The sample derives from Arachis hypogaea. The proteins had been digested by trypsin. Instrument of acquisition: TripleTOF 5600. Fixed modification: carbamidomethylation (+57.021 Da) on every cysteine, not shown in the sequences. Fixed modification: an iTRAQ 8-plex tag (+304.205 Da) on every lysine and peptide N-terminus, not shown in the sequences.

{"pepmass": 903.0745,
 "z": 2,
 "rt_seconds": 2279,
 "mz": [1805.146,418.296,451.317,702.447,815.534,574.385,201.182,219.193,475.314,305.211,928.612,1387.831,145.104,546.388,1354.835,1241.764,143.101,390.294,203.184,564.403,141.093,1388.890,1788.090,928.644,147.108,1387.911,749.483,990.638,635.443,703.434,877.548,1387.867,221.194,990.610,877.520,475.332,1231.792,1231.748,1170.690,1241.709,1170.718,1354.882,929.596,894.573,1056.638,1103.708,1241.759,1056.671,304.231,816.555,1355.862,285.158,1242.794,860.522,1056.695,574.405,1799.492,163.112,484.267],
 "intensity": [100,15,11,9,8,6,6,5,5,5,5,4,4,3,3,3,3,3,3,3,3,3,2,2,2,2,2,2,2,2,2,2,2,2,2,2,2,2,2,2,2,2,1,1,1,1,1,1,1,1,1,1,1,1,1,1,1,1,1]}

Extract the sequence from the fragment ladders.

Precursor record: m/z 903.0745 | charge 2+ | neutral mass 1804.134 Da.

In the y series, reading runs from the C-terminus and begins at water plus a proton (19.018):
y1 451.317: +432.299 = K(+304.21)
y2 564.403: +113.086 = L/I
y3 635.443: +71.040 = A
y4 749.483: +114.040 = N
y5 877.548: +128.065 = Q
y6 990.638: +113.090 = L/I
y7 1103.708: +113.070 = L/I
y8 1231.748: +128.040 = Q
MH+ exceeds the last y ion by 573.39, corresponding to a gap (could be L/I + R, after taking off the terminal +304.21, in either order)

b ladder as read from the N-terminus, with a proton (1.007) as the base:
b1 418.296: +417.289 = L/I with the terminal +304.21
b2 475.314: +57.018 = G
b3 574.385: +99.071 = V
b4 702.447: +128.062 = Q
b5 815.534: +113.087 = L/I
b6 928.612: +113.078 = L/I
b7 1056.671: +128.059 = Q
b8 1170.718: +114.047 = N
b9 1241.759: +71.041 = A
b10 1354.835: +113.076 = L/I
Going from the last b ion to the whole peptide (MH+ minus water): 432.30 = K(+304.21)

The peptide IGVQIIQNALK is the match, with a theoretical mass of 1804.140 Da. The mass differences alone cannot distinguish L from I.

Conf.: 99%
Fragment assignments: 451.317 = y1 | 564.403 = y2 | 635.443 = y3 | 749.483 = y4 | 877.548 = y5 | 990.638 = y6 | 1103.708 = y7 | 1231.748 = y8 | 1387.867 = y10 | 418.296 = b1 | 475.314 = b2 | 574.385 = b3 | 702.447 = b4 | 815.534 = b5 | 928.612 = b6 | 1056.671 = b7 | 1170.718 = b8 | 1241.759 = b9 | 1354.835 = b10 | 860.522 = y5-NH3 | 546.388 = a3 | 894.573 = precursor-NH3^2 | 1805.146 = precursor | 285.158 = int(GVQ) | 305.211 = tag ion